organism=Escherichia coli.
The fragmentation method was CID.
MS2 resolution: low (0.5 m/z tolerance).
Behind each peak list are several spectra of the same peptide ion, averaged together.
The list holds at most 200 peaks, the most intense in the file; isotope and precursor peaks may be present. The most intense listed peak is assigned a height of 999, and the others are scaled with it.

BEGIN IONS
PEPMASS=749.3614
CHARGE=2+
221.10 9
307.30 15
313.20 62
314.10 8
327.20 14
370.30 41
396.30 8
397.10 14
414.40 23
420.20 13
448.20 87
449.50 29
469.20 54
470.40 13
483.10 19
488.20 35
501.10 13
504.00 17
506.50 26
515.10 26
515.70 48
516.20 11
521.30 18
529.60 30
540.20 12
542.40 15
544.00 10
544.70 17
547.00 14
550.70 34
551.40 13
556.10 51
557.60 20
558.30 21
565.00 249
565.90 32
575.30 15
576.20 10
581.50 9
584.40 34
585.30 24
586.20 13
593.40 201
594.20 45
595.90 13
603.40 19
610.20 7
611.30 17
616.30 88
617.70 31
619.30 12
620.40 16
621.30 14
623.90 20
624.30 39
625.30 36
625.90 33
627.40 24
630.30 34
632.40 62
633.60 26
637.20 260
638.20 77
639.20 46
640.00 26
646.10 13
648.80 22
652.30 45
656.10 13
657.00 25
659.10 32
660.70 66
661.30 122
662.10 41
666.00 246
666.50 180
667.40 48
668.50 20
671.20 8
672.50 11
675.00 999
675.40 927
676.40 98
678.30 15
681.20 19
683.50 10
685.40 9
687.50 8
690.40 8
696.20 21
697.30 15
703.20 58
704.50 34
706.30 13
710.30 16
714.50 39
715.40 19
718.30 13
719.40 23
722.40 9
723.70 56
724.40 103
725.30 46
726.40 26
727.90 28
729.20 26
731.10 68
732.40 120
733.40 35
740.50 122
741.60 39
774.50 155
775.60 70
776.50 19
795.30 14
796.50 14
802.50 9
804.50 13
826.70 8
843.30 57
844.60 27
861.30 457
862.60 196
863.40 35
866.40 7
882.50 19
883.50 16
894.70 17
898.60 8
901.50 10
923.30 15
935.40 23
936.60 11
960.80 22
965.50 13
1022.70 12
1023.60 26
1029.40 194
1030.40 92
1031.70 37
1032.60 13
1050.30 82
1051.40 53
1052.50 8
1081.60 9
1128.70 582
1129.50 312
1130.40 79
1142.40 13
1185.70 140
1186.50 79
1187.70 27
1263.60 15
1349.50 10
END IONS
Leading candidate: YAGRPASASPAVGYM 99%
Mods: none
Chemical formula: C66H100N18O20S
Share of listed intensity explained: 54%
Protein's organism: Escherichia coli
Stretches of unproven order: Y1-R4, P5-A6, P10-A11
Ions assigned: 313.20 -> y2; 370.30 -> y3; 469.20 -> y4; 637.20 -> y6; 724.40 -> y7; 1050.30 -> y11; 448.20 -> b4; 616.30 -> b6; 703.20 -> b7; 774.50 -> b8; 861.30 -> b9; 1029.40 -> b11; 1128.70 -> b12; 565.00 -> b12^2+; 1185.70 -> b13; 593.40 -> b13^2+; 675.00 -> b14^2+; 935.40 -> y10-H2O; 843.30 -> b9-H2O; 666.00 -> b14-H2O^2+; 740.50 -> precursor-H2O^2+; 470.40 -> y4 isotope; 638.20 -> y6 isotope; 725.30 -> y7 isotope; 775.60 -> b8 isotope; 936.60 -> y10-H2O isotope; 1030.40 -> b11 isotope; 1051.40 -> y11 isotope; 1129.50 -> b12 isotope; 1186.50 -> b13 isotope